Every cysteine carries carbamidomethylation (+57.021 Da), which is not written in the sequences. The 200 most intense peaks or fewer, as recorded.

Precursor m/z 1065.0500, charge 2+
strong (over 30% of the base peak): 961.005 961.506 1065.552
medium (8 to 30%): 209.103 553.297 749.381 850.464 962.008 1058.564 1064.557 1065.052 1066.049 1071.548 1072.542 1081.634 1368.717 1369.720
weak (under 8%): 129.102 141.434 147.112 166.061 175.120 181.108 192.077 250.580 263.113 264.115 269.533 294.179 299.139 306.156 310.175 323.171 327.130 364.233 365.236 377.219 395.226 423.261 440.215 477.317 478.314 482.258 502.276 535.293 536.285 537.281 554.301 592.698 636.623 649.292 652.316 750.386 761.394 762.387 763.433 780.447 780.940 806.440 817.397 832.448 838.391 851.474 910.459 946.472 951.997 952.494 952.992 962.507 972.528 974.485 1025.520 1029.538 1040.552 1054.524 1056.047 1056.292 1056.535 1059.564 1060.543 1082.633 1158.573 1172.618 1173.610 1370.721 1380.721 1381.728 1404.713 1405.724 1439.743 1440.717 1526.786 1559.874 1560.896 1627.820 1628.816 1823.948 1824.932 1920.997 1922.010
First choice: AHPPVTSAPLSPPQPNDLYK
How sure: secure, 99%
Mods: none
Molecular formula: C97H149N25O29
Bond coverage: 14 of 19
Protein match: Angiomotin (AMOT, Q4VCS5)
Protein's organism: Homo sapiens
Residues the ladder does not order: P4-V5, P9-L10, P13-Q14, P15-D17
Ion assignments: 129.102: y_1-H2O | 147.112: y_1 | 181.108: a_2 | 209.103: b_2 | 294.179: PPV internal | 306.156: b_3 | 310.175: y_2 | 323.171: PPQ internal | 327.130: PND internal | 395.226: PPVT internal | 423.261: y_3 | 440.215: PNDL internal | 482.258: PPVTS internal | 502.276: b_5 | 553.297: PPVTSA internal | 554.301: PPVTSA internal isotope | 649.292: PPQPND internal | 749.381: y_6 | 750.386: y_6 isotope | 761.394: b_8 | 910.459: b_18++ | 951.997: y_18-H2O++ | 952.494: y_18-NH3++ | 952.992: y_18-NH3++ isotope | 961.005: y_18++ | 961.506: y_18++ isotope | 962.008: y_18++ 2nd isotope | 962.507: y_18++ 3rd isotope | 974.485: y_8 | 1029.538: y_19++ | 1040.552: b_11-H2O | 1054.524: y_9-NH3 | 1056.047: parent-H2O++ | 1056.535: parent-NH3++ | 1058.564: b_11 | 1059.564: b_11 isotope | 1065.052: parent++ | 1065.552: parent++ isotope | 1066.049: parent++ 2nd isotope | 1071.548: y_9 | 1072.542: y_9 isotope | 1158.573: y_10 | 1368.717: y_12 | 1369.720: y_12 isotope | 1370.721: y_12 2nd isotope | 1380.721: b_14 | 1381.728: b_14 isotope | 1439.743: y_13 | 1526.786: y_14 | 1627.820: y_15 | 1628.816: y_15 isotope | 1823.948: y_17 | 1920.997: y_18 | 1922.010: y_18 isotope

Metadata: This one is from Homo sapiens. Sample details: run type: fraction series; strain: HEK293; material: cells; fraction: 15. The proteins underwent trypsin digestion. Fragmentation: HCD.